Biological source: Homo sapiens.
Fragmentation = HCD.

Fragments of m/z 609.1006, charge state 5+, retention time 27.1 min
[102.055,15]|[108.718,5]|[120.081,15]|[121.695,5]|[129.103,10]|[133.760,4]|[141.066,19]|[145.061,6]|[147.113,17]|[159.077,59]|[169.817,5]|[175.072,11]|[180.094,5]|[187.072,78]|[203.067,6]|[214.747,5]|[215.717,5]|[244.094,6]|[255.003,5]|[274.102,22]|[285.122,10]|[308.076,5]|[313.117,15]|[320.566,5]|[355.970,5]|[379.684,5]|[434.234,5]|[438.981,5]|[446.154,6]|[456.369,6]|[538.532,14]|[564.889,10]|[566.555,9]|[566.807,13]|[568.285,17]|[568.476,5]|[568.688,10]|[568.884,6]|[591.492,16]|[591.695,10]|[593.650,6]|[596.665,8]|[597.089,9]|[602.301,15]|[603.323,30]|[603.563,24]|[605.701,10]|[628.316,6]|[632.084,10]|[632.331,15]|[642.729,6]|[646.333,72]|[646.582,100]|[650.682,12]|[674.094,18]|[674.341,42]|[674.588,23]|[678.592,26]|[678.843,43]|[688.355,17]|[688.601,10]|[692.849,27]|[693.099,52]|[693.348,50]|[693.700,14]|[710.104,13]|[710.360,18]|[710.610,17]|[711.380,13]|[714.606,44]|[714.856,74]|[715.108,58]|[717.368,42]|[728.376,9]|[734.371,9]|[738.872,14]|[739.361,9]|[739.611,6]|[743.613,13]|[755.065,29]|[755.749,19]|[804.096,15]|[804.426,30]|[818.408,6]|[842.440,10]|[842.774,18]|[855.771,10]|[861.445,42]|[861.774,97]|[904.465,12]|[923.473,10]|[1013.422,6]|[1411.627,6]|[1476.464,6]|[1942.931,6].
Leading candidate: ADSGEGDFLAEGGGVRGPRVVERHQSAC(+57.02)K (good, 90%)
Modified residues: carbamidomethylation on C28
Formula: C125H201N43O44S
Calculated mass: 3040.4533 Da
Matched intensity: 33%
Backbone bonds with an ion: 12 of 28
From protein: Fibrinogen alpha chain (FGA, P02671)
Location: 20-48
Species: Homo sapiens
Order taken from the database: A1-D2, V15-C28
Fragment annotation:
  102.055 Imm-E
  120.081 Imm-F
  129.103 y1-H2O
  147.113 y1
  159.077 a2
  187.072 b2
  244.094 internal GEG
  274.102 b3
  313.117 b4-H2O
  593.650 y15+++
  605.701 prec-NH3^5
  650.682 y18+++
  693.700 y19+++
  717.368 y20+++
  755.065 y21+++
  804.096 y22+++
  804.426 y22+++ 13C
  842.440 y23+++
  842.774 y23+++ 13C
  861.445 y24+++
  861.774 y24+++ 13C
  904.465 y25+++
  923.473 y26+++